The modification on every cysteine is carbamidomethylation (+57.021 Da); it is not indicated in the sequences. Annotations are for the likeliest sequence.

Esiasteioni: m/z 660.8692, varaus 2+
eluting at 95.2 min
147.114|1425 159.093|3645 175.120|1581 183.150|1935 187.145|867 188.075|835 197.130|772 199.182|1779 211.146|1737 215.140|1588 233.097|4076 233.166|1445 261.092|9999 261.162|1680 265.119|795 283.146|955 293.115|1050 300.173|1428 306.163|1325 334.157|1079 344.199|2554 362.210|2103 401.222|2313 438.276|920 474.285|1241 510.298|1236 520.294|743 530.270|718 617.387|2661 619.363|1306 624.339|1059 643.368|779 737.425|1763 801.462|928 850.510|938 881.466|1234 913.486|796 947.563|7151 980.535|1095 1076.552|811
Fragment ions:
147.11,y1 +K
438.28,y3 +YK
624.34,y5 +AD
737.43,y6 +L
850.51,y7 +L
947.56,y8 +P
474.29,y8^2
261.09,b2 +ME
233.10,a2
510.30,int PLLAD
Suggested sequence: MEIPLLADYKK
Certainty: very strong
Alternative assignments: none in contention
Mods: none | Elemental formula: C61H101N13O17S | Bonds covered: 7 of 10 | Species: Bombyx mori | Residues the ladder does not order: M1-E2, A7-D8, Y9-K10

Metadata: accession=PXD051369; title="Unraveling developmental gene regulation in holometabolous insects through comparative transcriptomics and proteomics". Taxon: Bombyx mori. Sample conditions: material: whole animal; time: egg, freshly laid (white); stage: egg. Proteins were cut into peptides with trypsin. The fragmentation method was HCD, and the measurements were made on Orbitrap Exploris 480.